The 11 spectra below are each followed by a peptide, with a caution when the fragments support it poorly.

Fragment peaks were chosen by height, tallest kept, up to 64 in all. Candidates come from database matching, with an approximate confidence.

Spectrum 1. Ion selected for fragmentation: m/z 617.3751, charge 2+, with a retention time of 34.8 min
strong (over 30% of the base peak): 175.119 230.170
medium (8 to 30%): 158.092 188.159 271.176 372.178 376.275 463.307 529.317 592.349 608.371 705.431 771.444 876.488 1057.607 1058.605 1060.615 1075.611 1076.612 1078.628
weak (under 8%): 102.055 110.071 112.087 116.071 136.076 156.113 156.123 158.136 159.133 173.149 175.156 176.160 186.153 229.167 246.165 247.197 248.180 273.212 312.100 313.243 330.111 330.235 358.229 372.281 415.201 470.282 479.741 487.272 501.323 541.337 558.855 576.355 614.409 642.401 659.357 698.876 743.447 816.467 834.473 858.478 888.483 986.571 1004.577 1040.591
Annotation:
102.055: E immonium
230.170: tag ion
372.281: a2
376.275: y1
501.323: a3
529.317: b3
592.349: y3
608.371: prec-18^2+
614.409: a4
642.401: b4
705.431: y4
816.467: y5-18
834.473: y5
858.478: b6
888.483: y6-17
Match: [TMT6plex]-VAELSEK[TMT6plex]
Chance of being right: 60%
Other possibilities: [TMT6plex]-VAELESK[TMT6plex], probability 30%
Two adjacent residues could be the other way round.
Neutral mass: 1232.736 Da

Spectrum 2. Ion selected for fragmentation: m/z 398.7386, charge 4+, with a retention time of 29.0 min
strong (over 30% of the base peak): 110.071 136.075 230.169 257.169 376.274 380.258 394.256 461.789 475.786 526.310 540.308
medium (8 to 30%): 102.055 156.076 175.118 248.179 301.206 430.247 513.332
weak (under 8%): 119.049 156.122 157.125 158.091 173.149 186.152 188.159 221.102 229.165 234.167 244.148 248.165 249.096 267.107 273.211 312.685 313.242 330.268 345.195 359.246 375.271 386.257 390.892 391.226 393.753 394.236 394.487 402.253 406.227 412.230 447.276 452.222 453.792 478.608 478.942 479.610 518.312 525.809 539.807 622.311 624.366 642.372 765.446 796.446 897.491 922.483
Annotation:
102.055: E immonium
110.071: H immonium
136.075: Y immonium
230.169: tag ion
249.096: EH-18 internal
257.169: y2^2+
267.107: EH internal
273.211: a1
301.206: b1
312.685: y3-18^2+
359.246: y1-17
376.274: y1
394.236: prec-18^4+
394.256: b3^2+
394.487: prec-18^4+ 13C
402.253: a2
406.227: b6^3+
430.247: b2
475.786: b4^2+
513.332: y2
540.308: b5^2+
624.366: y3-18
642.372: y3
Match: [TMT6plex]-AEK[TMT6plex]YEHK[TMT6plex]
Chance of being right: 99%
Mods: a TMT 6/10/11-plex tag on the N-terminus, a TMT 6/10/11-plex tag on K3 and a TMT 6/10/11-plex tag on K7; Bond coverage: 6 of 6; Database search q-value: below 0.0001; Source protein: Nucleolar protein 58 (Nop58, Q6DFW4); Neutral mass: 1590.925 Da; Order taken from the database: none

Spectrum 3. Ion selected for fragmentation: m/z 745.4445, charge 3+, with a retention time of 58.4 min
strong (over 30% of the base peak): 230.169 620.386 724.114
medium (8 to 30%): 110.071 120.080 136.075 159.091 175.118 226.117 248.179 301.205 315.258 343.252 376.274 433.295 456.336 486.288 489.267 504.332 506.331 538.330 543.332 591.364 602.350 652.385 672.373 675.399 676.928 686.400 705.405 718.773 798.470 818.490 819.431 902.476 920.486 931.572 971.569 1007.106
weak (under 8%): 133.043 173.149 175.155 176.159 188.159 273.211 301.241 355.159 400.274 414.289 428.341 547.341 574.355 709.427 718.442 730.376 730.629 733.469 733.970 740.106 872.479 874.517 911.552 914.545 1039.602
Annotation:
230.169: tag ion
315.258: a1
343.252: b1
376.274: y1
428.341: a2
433.295: y2
456.336: b2
504.332: y3
538.330: b5^2+
591.364: y4
652.385: b7^2+
705.405: y5
724.114: prec-64^3+
818.490: y6
914.545: y7-17
931.572: y7
Match: [TMT6plex]-ILM[Oxidation]K[TMT6plex]DIDILNSAGK[TMT6plex]
Chance of being right: 90%
Mods: a TMT 6/10/11-plex tag on the N-terminus, oxidation on M3, a TMT 6/10/11-plex tag on K4 and a TMT 6/10/11-plex tag on K14; Bond coverage: 10 of 13; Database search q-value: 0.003; Source protein: SWI/SNF-related matrix-associated actin-dependent regulator of chromatin subfamily A member 5 (Smarca5, Q91ZW3); Neutral mass: 2233.312 Da; Order taken from the database: M3-D5, I6-D7

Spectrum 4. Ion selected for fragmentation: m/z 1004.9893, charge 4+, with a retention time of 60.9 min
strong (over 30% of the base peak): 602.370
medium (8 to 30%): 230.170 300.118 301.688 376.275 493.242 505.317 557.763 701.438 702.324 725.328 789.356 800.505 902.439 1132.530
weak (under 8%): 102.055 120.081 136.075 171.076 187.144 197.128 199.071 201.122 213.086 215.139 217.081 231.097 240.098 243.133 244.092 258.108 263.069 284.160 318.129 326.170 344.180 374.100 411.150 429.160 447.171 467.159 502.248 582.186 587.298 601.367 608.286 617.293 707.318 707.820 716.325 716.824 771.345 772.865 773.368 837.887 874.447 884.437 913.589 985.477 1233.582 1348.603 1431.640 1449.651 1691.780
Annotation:
102.055: E immonium
120.081: F immonium
187.144: LT-28 internal
197.128: VP internal
199.071: TD-18 internal
201.122: SL internal
213.086: TE-18 internal
215.139: LT internal
217.081: TD internal
230.170: tag ion
231.097: TE internal
243.133: LE internal
244.092: QD internal
263.069: DM[Oxidation] internal
300.118: TDT-18 internal
301.688: y3^2+
318.129: TDT internal
326.170: VPE internal
344.180: LTE internal
376.275: y1
447.171: TETD internal
467.159: DM[Oxidation]FG internal
505.317: y2
587.298: b3
602.370: y3
701.438: y4
702.324: b4
771.345: b5-18
789.356: b5
800.505: y5
874.447: a6
884.437: b6-18
902.439: b6
913.589: y6
985.477: b7-18
1132.530: b8
1233.582: b9
1348.603: b10
1431.640: b11-18
1449.651: b11
1691.780: b13
Match: [TMT6plex]-NQDDSLTETDTLEITDQDM[Oxidation]FGDVSTSLVVPEK[TMT6plex]
Chance of being right: 90%
Mods: a TMT 6/10/11-plex tag on the N-terminus, oxidation on M19 and a TMT 6/10/11-plex tag on K32; Bond coverage: 15 of 31; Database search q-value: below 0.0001; Source protein: Phosphofurin acidic cluster sorting protein 1 (Pacs1, Q8K212); Neutral mass: 4015.928 Da; Order taken from the database: N1-D3, T7-E8, L12-E13, I14-S26

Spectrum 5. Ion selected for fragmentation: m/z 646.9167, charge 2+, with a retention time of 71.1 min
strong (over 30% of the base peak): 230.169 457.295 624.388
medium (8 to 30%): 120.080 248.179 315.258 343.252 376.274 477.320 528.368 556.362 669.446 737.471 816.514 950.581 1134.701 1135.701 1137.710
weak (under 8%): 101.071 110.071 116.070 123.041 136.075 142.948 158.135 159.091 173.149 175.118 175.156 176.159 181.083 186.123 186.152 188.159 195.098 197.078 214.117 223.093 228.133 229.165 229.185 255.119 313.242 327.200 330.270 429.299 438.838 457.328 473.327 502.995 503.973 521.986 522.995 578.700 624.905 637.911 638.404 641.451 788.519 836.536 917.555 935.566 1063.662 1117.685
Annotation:
120.080: F immonium
186.123: NV-28 internal
214.117: NV internal
230.169: tag ion
315.258: a1
327.200: NVI internal
343.252: b1
376.274: y1
429.299: a2
457.295: b2
477.320: y2
528.368: a3
556.362: b3
624.388: y3
637.911: prec-18^2+
638.404: prec-17^2+
641.451: a4
669.446: b4
737.471: y4
788.519: a5
816.514: b5
836.536: y5
917.555: b6
950.581: y6
Match: [TMT6plex]-LNVIFTK[TMT6plex]
Chance of being right: 99%
Mods: a TMT 6/10/11-plex tag on the N-terminus and a TMT 6/10/11-plex tag on K7; Bond coverage: 6 of 6; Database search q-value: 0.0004; Source protein: CLIP-associating protein 1 (Clasp1, Q80TV8); Neutral mass: 1291.819 Da; Order taken from the database: none

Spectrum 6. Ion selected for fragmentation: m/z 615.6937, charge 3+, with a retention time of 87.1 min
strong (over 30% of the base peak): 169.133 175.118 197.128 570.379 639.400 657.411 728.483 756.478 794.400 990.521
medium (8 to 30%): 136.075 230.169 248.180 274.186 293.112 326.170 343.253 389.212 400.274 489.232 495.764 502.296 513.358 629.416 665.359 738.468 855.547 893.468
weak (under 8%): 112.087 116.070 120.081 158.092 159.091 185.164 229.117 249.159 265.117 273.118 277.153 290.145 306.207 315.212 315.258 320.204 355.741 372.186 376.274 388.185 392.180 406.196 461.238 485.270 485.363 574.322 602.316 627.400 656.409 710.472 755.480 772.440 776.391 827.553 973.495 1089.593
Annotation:
112.087: R-17 immonium
136.075: Y immonium
158.092: y1-17
169.133: VP-28 internal
175.118: y1
197.128: VP internal
229.117: VE internal
230.169: tag ion
249.159: YL-28 internal
265.117: EY-28 internal
273.118: y2-17
277.153: YL internal
290.145: y2
293.112: EY internal
315.258: a1
326.170: PVE internal
343.253: b1
372.186: y3-17
388.185: EYL-18 internal
389.212: y3
392.180: VEY internal
400.274: b2
406.196: EYL internal
485.270: y4-17
485.363: a3
489.232: PVEY internal
495.764: y8^2+
502.296: y4
513.358: b3
570.379: b4
602.316: PVEYL internal
629.416: a5
639.400: b5-18
657.411: b5
665.359: y5
728.483: a6
738.468: b6-18
756.478: b6
776.391: y6-18
794.400: y6
827.553: a7
855.547: b7
893.468: y7
973.495: y8-17
990.521: y8
1089.593: y9
Match: [TMT6plex]-LGLGSVVPVEYLVDR
Chance of being right: 99%
Mods: a TMT 6/10/11-plex tag on the N-terminus; Bond coverage: 14 of 14; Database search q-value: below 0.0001; Source protein: Lysine-specific demethylase 3B (Kdm3b, Q6ZPY7); Neutral mass: 1844.059 Da; Order taken from the database: none

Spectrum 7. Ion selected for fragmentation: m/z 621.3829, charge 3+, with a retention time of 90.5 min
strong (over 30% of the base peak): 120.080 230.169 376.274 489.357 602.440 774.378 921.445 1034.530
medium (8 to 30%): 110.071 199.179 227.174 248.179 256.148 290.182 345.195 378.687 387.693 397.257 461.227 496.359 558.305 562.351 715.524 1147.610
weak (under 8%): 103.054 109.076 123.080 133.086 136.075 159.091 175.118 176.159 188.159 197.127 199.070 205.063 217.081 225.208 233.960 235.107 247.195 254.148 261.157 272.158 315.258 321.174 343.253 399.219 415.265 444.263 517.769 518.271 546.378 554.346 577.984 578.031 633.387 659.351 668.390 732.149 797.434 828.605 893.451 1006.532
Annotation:
120.080: F immonium
199.070: TD-18 internal
199.179: LL-28 internal
217.081: TD internal
227.174: LL internal
230.169: tag ion
261.157: FL internal
345.195: b1
376.274: y1
444.263: b2
489.357: y2
558.305: b3
602.440: y3
659.351: b4
715.524: y4
774.378: b5
828.605: y5
893.451: a6
921.445: b6
1006.532: a7
1034.530: b7
1147.610: b8
Match: [TMT6plex]-DVNTDFLLILLK[TMT6plex]
Chance of being right: 99%
Mods: a TMT 6/10/11-plex tag on the N-terminus and a TMT 6/10/11-plex tag on K12; Bond coverage: 11 of 11; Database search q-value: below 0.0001; Neutral mass: 1861.127 Da; Order taken from the database: none

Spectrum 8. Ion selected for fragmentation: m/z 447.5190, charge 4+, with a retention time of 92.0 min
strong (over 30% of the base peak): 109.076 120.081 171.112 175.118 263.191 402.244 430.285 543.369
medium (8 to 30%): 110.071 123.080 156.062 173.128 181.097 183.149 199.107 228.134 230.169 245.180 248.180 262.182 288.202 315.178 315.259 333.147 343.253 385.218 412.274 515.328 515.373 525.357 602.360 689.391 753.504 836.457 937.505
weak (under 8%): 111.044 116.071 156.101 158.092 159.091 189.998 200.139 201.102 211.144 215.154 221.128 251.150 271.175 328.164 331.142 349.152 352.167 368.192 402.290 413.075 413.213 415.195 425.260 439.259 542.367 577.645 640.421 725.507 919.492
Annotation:
120.081: F immonium
158.092: y1-17
171.112: PT-28 internal
175.118: y1
181.097: PT-18 internal
183.149: LP-28 internal
199.107: PT internal
200.139: LN-28 internal
211.144: LP internal
228.134: LN internal
230.169: tag ion
271.175: y2-17
288.202: y2
315.259: a1
343.253: b1
385.218: y3-17
402.244: y3
402.290: a2
412.274: b2-18
430.285: b2
515.328: y4
515.373: a3
525.357: b3-18
543.369: b3
602.360: y5
640.421: b4
689.391: y6
725.507: a5
753.504: b5
836.457: y7
919.492: y8-18
937.505: y8
Match: [TMT6plex]-ISLPLPTFSSLNLR
Chance of being right: 99%
Mods: a TMT 6/10/11-plex tag on the N-terminus; Bond coverage: 13 of 13; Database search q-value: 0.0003; Source protein: Vimentin (Vim, P20152); Neutral mass: 1786.047 Da; Order taken from the database: none

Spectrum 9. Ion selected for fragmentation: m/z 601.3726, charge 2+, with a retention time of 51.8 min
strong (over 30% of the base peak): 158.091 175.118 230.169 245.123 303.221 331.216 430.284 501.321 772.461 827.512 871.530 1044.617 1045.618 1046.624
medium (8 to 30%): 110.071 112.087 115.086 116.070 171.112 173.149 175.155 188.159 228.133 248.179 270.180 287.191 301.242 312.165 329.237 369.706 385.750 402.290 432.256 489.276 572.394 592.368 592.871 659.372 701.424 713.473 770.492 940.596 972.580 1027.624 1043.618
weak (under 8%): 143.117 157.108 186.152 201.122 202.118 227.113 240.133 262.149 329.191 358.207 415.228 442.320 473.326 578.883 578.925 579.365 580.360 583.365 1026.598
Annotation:
112.087: R-17 immonium
143.117: VA-28 internal
157.108: y1-18
158.091: y1-17
171.112: VA internal
175.118: y1
201.122: IS internal
228.133: IGG internal
230.169: tag ion
245.123: y2-17
262.149: y2
270.180: VAV internal
303.221: a1
331.216: b1
358.207: y3-17
402.290: a2
415.228: y4-17
430.284: b2
432.256: y4
473.326: a3
489.276: y5
501.321: b3
592.368: prec-18^2+
592.871: prec-18^2+ 13C
701.424: y7
713.473: b5
770.492: b6
772.461: y8
827.512: b7
871.530: y9
940.596: b8
1027.624: b9
Match: [TMT6plex]-TVAVIGGISR
Chance of being right: 99%
Mods: a TMT 6/10/11-plex tag on the N-terminus; Bond coverage: 8 of 9; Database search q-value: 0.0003; Source protein: Probable ATP-dependent RNA helicase DDX23 (Ddx23, D3Z0M9); Neutral mass: 1200.731 Da; Order taken from the database: V4-I5

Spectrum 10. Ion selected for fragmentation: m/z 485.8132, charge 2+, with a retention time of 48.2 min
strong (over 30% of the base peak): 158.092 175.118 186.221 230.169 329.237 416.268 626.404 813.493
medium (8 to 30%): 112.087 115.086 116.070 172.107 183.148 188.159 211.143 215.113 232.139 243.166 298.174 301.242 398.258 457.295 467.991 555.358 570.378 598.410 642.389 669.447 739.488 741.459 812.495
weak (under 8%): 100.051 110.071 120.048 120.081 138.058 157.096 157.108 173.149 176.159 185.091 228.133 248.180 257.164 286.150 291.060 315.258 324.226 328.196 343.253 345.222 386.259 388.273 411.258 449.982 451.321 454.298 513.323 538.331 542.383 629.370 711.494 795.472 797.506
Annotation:
112.087: R-17 immonium
157.096: SP-28 internal
157.108: y1-18
158.092: y1-17
175.118: y1
183.148: PL-28 internal
185.091: SP internal
211.143: PL internal
215.113: y2-17
230.169: tag ion
232.139: y2
298.174: SPL internal
301.242: a1
324.226: PLI internal
328.196: y3-17
329.237: b1
345.222: y3
388.273: a2
398.258: b2-18
411.258: SPLI internal
416.268: b2
513.323: b3
538.331: y5-17
555.358: y5
598.410: a4
626.404: b4
642.389: y6
711.494: a5
739.488: b5
Match: [TMT6plex]-VSPLIGR
Chance of being right: 98%
Mods: a TMT 6/10/11-plex tag on the N-terminus; Bond coverage: 6 of 6; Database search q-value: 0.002; Source protein: Sideroflexin-1 (Sfxn1, Q99JR1); Neutral mass: 969.612 Da; Order taken from the database: none

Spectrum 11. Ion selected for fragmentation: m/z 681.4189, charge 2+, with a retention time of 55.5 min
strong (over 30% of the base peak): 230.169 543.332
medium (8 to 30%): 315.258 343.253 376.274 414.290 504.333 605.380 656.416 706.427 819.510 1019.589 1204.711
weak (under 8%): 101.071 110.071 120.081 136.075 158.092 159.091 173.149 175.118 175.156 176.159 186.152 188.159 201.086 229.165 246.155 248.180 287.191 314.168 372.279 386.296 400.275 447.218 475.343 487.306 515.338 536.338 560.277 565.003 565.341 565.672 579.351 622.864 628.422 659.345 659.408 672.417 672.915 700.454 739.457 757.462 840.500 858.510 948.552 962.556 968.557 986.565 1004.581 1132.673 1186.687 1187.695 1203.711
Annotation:
101.071: Q immonium
201.086: AE internal
230.169: tag ion
314.168: AEI internal
315.258: a1
343.253: b1
376.274: y1
386.296: a2
414.290: b2
487.306: y2-17
504.333: y2
515.338: a3
543.332: b3
605.380: y3
628.422: a4
656.416: b4
672.417: prec-18^2+
672.915: prec-18^2+ 13C
706.427: y4
739.457: b5-18
757.462: b5
819.510: y5
840.500: b6-18
858.510: b6
948.552: y6
968.557: b7-18
986.565: b7
1019.589: y7
Match: [TMT6plex]-IAEITTQK[TMT6plex]
Chance of being right: 99%
Mods: a TMT 6/10/11-plex tag on the N-terminus and a TMT 6/10/11-plex tag on K8; Bond coverage: 7 of 7; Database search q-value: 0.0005; Source protein: Structural maintenance of chromosomes protein 4 (Smc4, Q8CG47); Neutral mass: 1360.823 Da; Order taken from the database: none

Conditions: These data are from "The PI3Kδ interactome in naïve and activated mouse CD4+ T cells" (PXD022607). Organism of origin: Mus musculus. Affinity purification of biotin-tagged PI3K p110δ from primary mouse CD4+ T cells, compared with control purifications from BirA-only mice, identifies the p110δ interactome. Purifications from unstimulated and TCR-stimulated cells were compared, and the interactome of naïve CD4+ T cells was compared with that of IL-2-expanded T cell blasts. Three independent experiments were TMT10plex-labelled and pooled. Recorded for this sample: material: CD4+ T cell blasts; extract: streptavidin affinity purification; mixed: p110δ-AviTag vs control pull-down, unstimulated vs TCR-stimulated. The peptides result from digestion with trypsin. For these measurements the instrument was Q Exactive Plus and fragmentation was done by HCD.